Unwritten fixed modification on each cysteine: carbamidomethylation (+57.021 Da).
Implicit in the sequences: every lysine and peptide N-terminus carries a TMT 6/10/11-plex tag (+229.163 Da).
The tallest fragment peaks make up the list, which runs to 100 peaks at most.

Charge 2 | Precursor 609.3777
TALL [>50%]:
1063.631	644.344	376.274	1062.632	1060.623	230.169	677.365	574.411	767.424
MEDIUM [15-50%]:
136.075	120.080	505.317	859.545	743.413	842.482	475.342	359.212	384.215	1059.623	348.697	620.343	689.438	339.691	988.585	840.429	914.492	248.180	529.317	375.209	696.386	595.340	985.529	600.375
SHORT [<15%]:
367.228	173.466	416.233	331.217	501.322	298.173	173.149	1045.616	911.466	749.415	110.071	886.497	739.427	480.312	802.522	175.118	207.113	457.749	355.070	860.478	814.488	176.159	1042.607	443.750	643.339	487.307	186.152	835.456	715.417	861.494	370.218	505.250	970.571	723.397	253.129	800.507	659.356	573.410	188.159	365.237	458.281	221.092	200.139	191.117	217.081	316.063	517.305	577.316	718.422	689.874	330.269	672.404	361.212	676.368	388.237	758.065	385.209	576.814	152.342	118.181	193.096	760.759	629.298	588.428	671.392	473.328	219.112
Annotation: 230.169 (intact tag) | 331.217 (a_1) | 359.212 (b_1) | 376.274 (y_1) | 388.237 (a_2) | 416.233 (b_2) | 501.322 (a_3) | 529.317 (b_3) | 600.375 (parent-H2O++) | 689.438 (y_4) | 802.522 (y_5) | 814.488 (a_6) | 842.482 (b_6) | 859.545 (y_6)
Suggested sequence: EGIEAIK, 65% or another sequence or form, 35%
Neutral mass: 1216.741 Da

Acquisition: The sample originates from Thermochaetoides thermophila. Protease for the digest: trypsin. Instrument: Q Exactive Plus (fragmentation by HCD).